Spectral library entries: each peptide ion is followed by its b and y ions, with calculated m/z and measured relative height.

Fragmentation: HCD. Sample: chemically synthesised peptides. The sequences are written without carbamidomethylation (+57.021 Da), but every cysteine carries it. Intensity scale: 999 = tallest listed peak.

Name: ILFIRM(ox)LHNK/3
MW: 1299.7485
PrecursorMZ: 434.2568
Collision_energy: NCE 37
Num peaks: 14
147.113 302 y1
227.175 200 b2
261.156 999 y2
374.244 15 b3
398.215 173 y3
407.721 113 y6^2+
464.263 145 y7^2+
511.299 46 y4
537.797 153 y8^2+
594.340 156 y9^2+
658.334 10 y5
790.464 103 b6
814.435 115 y6
927.519 78 y7

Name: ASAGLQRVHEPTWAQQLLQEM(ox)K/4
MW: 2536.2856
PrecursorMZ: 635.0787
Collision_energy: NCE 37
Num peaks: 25
147.113 645 y1
159.076 240 b2
212.099 277 y3^2+
287.135 85 b4
294.148 559 y2
423.191 289 y3
460.757 168 b9^2+
478.581 96 b13^3+
525.278 696 b10^2+
551.249 390 y4
573.804 370 b11^2+
624.328 999 b12^2+
625.327 295 b17^3+
664.333 825 y5
684.379 166 b7
717.368 577 b13^2+
744.879 313 y12^2+
752.886 789 b14^2+
777.417 425 y6
783.447 159 b8
816.916 420 b15^2+
880.945 302 b16^2+
905.476 202 y7
920.506 474 b9
1049.549 815 b10

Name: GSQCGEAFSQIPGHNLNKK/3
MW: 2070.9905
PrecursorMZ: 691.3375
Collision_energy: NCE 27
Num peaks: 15
145.061 65 b2
147.113 97 y1
433.150 87 b4
454.259 380 y8^2+
510.801 79 y9^2+
616.378 76 y5
618.346 182 y11^2+
691.881 461 y12^2+
727.399 395 y13^2+
791.920 142 y14^2+
820.431 897 y15^2+
900.446 999 y16^2+
907.511 893 y8
964.476 72 y17^2+
1020.595 145 y9

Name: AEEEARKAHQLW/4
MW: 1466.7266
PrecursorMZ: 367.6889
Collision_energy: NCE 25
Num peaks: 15
201.087 786 b2
205.097 999 y1
318.181 135 y2
330.130 34 b3
337.195 118 y8^3+
384.191 143 b10^3+
421.886 68 b11^3+
423.223 141 y10^3+
466.237 132 y11^3+
505.288 178 y8^2+
511.754 160 b9^2+
569.809 622 y9^2+
575.784 306 b10^2+
583.299 222 y4
634.331 357 y10^2+

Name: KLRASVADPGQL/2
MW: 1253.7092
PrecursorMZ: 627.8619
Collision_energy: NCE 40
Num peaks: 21
132.102 51 y1
260.160 54 y2
317.182 34 y3
328.216 11 b6^2+
363.735 25 b7^2+
398.287 46 b3
414.235 133 y4
421.248 93 b8^2+
469.325 11 b4
469.775 21 b9^2+
498.285 26 b10^2+
556.357 28 b5
562.315 9 b11^2+
600.299 41 y6
655.425 55 b6
726.462 140 b7
841.489 999 b8
938.542 5 b9
995.563 118 b10
1013.537 5 y10
1123.622 13 b11

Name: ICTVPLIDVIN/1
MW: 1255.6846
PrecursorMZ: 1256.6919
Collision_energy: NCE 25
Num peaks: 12
274.122 26 b2
375.170 58 b3
474.238 99 b4
573.324 32 y5
684.375 100 b6
783.461 999 y7
797.459 163 b7
882.529 46 y8
912.486 113 b8
983.577 43 y9
1011.554 288 b9
1124.638 119 b10